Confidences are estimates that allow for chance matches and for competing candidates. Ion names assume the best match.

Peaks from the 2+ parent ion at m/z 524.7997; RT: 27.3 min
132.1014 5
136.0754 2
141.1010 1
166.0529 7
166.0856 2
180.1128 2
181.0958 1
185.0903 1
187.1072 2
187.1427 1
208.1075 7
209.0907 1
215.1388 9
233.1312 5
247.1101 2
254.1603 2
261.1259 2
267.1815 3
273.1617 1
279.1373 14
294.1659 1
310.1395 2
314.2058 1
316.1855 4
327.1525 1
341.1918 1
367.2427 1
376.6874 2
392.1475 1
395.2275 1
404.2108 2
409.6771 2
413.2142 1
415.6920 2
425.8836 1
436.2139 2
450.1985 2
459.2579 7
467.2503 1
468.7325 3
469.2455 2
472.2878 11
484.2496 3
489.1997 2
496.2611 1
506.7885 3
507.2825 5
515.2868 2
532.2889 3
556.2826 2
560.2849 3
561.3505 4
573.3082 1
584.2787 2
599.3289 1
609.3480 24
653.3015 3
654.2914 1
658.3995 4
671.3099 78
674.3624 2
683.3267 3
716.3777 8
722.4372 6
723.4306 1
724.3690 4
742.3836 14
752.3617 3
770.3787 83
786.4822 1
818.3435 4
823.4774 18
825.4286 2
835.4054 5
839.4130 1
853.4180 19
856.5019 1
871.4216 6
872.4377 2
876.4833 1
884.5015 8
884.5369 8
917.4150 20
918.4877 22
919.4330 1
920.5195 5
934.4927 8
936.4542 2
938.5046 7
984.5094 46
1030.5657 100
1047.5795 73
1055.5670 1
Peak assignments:
| m/z | ion |
|---|---|
| 609.3480 | y5 |
| 823.4774 | y7 |
| 472.2878 | y4 |
| 716.3777 | b6-NH3 |
| 459.2579 | b8²⁺ |
| 208.1075 | b2-H2O |
| 722.4372 | y6 |
| 920.5195 | y8 |
| 132.1014 | y1 |
| 316.1855 | y3 |
| 560.2849 | b5-NH3 |
| 310.1395 | b3-NH3 |
| 209.0907 | b2-NH3 |
Proposed peptide: QPTLHRPSI - good, 90%
Precursor mass error: +2.2 ppm
Intensity explained: 14%
Taxon: Homo sapiens
Probable co-eluting peptide: LPRPPPPEM[Oxidation], 2+, precursor 525.28. Ions: y1 166.0529, b3 367.2427, y3 392.1475, y4 489.1997, b5 561.3505, b6 658.3995, y7 839.4130, b8 884.5015, y8 936.4542

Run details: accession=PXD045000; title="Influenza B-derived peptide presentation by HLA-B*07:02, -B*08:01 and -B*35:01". The biological material was derived from Homo sapiens. Experimental condition: strain: C1R.B*07:02; material: B-lymphoblastoid cells; genotype: transfected with HLA-B*07:02; treatment: uninfected; extract: HLA class I peptides immunopurified with W6/32 antibody; fraction: pool 3. Note that the peptides were measured with no protease digestion. The peptides were measured on Q Exactive.